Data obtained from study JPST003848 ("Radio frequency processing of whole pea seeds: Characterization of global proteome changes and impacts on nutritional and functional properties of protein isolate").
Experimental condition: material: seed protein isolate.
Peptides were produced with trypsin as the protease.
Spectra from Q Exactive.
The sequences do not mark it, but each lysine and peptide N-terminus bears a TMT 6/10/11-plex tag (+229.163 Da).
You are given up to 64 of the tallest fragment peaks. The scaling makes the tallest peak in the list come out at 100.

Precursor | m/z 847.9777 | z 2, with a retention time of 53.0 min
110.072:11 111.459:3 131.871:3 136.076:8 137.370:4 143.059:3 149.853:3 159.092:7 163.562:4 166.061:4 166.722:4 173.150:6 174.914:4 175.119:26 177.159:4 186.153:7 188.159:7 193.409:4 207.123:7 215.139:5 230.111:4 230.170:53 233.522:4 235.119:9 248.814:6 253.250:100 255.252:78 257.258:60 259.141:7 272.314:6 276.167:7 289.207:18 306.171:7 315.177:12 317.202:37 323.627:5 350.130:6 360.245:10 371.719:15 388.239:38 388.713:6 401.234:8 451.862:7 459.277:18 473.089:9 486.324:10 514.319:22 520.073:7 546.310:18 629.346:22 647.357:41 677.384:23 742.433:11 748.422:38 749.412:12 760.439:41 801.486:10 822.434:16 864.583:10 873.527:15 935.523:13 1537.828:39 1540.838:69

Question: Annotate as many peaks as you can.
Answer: 175.119 (y1 +R); 276.167 (y2 +T); 822.434 (y8); 935.523 (y9 +I); 317.202 (b1 +S); 388.239 (b2 +A); 459.277 (b3 +A); 546.310 (b4 +S); 647.357 (b5 +T); 760.439 (b6 +L); 873.527 (b7 +I); 259.141 (y2-NH3); 629.346 (b5-H2O); 742.433 (b6-H2O); 289.207 (a1); 360.245 (a2); 230.170 (cleaved tag)

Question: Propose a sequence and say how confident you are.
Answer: SAASTLISASSTITR
Certainty: almost certain

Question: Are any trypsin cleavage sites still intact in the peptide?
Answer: It has none.

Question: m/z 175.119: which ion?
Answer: The m/z 175.119 peak is y1, meaning the last residue (R), charge 1+.

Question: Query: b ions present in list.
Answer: b1, b2, b3, b4, b5, b6 and b7.

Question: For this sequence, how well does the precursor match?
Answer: Computed m/z 847.9779, giving -0.3 ppm error.